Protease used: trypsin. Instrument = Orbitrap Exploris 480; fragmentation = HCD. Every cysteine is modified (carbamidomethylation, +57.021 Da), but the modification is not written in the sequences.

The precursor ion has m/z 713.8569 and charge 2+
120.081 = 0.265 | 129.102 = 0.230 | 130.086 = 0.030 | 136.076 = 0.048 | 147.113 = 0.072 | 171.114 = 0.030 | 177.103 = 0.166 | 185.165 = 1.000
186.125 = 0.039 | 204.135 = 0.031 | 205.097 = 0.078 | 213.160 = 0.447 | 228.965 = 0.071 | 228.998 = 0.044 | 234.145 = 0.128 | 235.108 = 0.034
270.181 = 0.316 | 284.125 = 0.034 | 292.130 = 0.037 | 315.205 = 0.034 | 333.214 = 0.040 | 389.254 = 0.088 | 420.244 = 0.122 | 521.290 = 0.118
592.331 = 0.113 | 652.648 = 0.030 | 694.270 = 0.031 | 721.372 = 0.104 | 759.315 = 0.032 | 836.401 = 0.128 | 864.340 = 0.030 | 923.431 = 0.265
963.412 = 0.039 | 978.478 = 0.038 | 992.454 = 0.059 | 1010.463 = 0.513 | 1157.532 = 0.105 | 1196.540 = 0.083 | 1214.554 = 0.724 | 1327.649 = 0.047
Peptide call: VLGFSSDEATSVSK
Chance of being right: 0.99
Other possibilities: none in contention
Chemical formula: C61H99N15O24; Mass error: +0.4 ppm; Explained intensity: 91%; Stretches of unproven order: none
Annotation: 120.081 [imm(F)]; 129.102 [y1-H2O]; 130.086 [y1-NH3]; 147.113 [y1]; 171.114 [int(LG)]; 177.103 [int(GF-CO)]; 185.165 [a2]; 205.097 [int(GF)]; 213.160 [b2]; 234.145 [y2]; 235.108 [int(FS)]; 270.181 [b3]; 292.130 [int(GFS)]; 315.205 [y3-H2O]; 333.214 [y3]; 420.244 [y4]; 521.290 [y5]; 592.331 [y6]; 721.372 [y7]; 836.401 [y8]; 923.431 [y9]; 992.454 [y10-H2O]; 1010.463 [y10]; 1157.532 [y11]; 1196.540 [y12-H2O]; 1214.554 [y12]; 1327.649 [y13]